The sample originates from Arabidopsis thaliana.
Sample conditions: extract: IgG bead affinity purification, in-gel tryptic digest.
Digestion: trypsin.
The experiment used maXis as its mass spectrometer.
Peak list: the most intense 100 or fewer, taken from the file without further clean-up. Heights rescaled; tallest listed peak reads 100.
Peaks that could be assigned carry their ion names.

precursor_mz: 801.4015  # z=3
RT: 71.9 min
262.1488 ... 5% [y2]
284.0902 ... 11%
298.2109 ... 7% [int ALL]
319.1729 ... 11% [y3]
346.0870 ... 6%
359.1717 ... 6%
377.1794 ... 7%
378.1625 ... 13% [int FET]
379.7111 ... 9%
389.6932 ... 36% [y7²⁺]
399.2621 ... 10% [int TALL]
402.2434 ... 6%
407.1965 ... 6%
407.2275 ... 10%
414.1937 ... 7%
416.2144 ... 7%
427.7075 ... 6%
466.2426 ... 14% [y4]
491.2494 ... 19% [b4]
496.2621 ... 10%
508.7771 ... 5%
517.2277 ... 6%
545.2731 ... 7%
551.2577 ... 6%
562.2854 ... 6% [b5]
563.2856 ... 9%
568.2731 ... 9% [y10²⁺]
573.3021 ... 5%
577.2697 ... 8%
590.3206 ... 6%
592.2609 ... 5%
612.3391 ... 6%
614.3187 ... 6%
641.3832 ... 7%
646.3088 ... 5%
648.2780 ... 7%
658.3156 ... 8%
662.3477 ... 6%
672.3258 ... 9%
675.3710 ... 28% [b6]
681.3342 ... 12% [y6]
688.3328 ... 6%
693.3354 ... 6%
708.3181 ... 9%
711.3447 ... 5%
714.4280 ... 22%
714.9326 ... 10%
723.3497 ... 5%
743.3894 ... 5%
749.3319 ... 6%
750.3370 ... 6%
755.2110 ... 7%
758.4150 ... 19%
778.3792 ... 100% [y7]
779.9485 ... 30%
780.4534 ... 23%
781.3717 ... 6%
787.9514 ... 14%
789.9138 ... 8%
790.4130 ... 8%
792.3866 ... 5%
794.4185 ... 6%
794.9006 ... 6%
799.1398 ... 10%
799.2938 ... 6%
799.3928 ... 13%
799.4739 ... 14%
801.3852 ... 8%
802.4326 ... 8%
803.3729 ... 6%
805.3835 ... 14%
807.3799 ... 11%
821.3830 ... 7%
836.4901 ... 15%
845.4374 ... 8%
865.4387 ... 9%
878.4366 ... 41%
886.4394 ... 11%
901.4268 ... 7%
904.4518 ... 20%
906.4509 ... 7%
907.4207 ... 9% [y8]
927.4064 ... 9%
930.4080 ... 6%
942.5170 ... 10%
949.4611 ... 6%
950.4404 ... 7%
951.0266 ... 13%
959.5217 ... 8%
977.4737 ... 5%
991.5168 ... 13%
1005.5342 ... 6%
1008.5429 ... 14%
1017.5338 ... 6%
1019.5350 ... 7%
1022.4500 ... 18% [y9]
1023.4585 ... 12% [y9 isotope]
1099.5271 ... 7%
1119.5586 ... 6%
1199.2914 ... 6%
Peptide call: LFETALLTSGFSLDEPNTFGSR
Certainty: very strong, 99%
Other possibilities: n/a
Modified residues: none; Theoretical neutral mass: 2401.1802 Da; Share of listed intensity explained: 29%; Cleavages seen: 11 of 21; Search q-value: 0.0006